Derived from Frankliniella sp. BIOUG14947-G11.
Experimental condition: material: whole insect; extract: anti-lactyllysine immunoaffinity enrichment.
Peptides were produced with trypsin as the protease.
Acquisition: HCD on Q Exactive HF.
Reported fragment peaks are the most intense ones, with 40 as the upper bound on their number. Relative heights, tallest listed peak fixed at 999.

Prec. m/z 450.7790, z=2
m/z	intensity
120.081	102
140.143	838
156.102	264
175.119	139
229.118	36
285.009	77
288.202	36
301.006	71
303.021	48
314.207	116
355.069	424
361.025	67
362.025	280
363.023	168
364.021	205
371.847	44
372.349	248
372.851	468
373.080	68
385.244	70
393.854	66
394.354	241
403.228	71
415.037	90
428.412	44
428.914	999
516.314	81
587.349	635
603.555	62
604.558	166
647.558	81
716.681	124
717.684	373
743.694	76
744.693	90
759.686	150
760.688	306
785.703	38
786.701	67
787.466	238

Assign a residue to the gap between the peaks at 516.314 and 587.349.
The observed gap, 71.035, agrees with the residue mass of alanine (A), 71.037.

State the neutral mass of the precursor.
899.543 Da, from (m/z − 1.00728) × 2.

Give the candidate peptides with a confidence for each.
IK[Lactyl]AILDR
Chance of being right: 90%
Competing matches: none

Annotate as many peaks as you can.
{"y1": 175.12, "b2": 314.21, "b3": 385.24, "y3": 403.23, "y4": 516.31, "y5": 587.35, "y6": 787.47}

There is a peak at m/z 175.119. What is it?
Peak at m/z 175.119, assigned y1: the last residue (R), charge 1+.